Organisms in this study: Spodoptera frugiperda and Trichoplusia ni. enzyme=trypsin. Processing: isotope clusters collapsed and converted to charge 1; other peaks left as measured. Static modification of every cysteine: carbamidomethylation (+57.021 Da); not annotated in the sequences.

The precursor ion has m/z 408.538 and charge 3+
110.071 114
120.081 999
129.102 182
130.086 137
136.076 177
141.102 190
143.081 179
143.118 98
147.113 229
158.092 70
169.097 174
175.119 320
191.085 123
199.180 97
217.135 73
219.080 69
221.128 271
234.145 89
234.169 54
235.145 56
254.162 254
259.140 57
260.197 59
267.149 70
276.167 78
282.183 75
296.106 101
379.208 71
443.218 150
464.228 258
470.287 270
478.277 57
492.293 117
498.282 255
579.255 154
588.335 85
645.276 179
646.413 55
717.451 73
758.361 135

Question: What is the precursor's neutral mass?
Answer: First m/z − 1.00728, then × 3: 1222.592 Da.

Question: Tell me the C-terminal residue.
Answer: The residue is arginine (R).

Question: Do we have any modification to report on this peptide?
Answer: None.

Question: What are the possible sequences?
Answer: RPPFFDGMTR
Match confidence: secure
Competing matches: none

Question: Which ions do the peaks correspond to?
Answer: 175.119 y1; 276.167 y2; 464.228 y4; 579.255 y5; 254.162 b2; 498.282 b4; 158.092 y1-NH3; 259.140 y2-NH3; 470.287 a4; 120.081 Imm-F

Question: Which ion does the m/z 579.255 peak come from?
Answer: Ion: y5. m/z: 579.255. Corresponds to the last 5 residues (DGMTR), charge 1+.